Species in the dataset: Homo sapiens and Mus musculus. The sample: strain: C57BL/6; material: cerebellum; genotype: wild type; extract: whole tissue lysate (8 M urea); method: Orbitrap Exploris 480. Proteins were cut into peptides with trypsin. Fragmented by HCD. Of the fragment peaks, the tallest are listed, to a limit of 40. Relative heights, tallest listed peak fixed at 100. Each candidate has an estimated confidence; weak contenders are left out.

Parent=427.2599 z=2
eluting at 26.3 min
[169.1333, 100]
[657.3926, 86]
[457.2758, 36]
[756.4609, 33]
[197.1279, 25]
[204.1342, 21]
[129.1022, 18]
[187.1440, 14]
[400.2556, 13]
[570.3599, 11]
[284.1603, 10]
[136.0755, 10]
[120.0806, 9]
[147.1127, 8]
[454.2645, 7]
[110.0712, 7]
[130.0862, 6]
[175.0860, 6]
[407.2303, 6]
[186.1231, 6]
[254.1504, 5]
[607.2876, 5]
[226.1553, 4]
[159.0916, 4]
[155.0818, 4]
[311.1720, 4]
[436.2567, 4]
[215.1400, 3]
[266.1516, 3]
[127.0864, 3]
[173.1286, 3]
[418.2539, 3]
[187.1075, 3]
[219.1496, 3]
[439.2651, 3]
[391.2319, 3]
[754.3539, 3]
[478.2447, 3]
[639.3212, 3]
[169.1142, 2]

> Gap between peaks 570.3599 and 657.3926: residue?
The distance between the peaks is 87.0327, which fits the residue mass of serine (S), 87.0320.

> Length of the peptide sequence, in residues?
It contains 9 residues.

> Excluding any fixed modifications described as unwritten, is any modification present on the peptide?
No modifications to list.

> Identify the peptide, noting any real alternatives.
PVSIGPVGK (confidence 99%)

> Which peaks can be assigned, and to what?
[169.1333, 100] a2
[657.3926, 86] y7
[457.2758, 36] y5
[756.4609, 33] y8
[197.1279, 25] b2
[204.1342, 21] y2
[129.1022, 18] y1-H2O
[187.1440, 14] unknown
[400.2556, 13] y4
[570.3599, 11] y6
[284.1603, 10] b3
[136.0755, 10] unknown
[120.0806, 9] unknown
[147.1127, 8] y1
[454.2645, 7] b5
[110.0712, 7] unknown
[130.0862, 6] y1-NH3
[175.0860, 6] unknown
[407.2303, 6] unknown
[186.1231, 6] y2-H2O
[254.1504, 5] internal GPV
[607.2876, 5] unknown
[226.1553, 4] unknown
[159.0916, 4] unknown
[155.0818, 4] internal GP
[311.1720, 4] internal GPVG
[436.2567, 4] b5-H2O
[215.1400, 3] unknown
[266.1516, 3] b3-H2O
[127.0864, 3] internal GP-CO
[173.1286, 3] unknown
[418.2539, 3] precursor-H2O^2
[187.1075, 3] y2-NH3
[219.1496, 3] unknown
[439.2651, 3] unknown
[391.2319, 3] unknown
[754.3539, 3] unknown
[478.2447, 3] unknown
[639.3212, 3] unknown
[169.1142, 2] unknown

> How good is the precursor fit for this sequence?
theoretical_mz=427.2607; error=-1.9 ppm.

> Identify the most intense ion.
What appears at m/z 169.1333 is a2, namely the first 2 residues (PV), charge 1+, minus CO.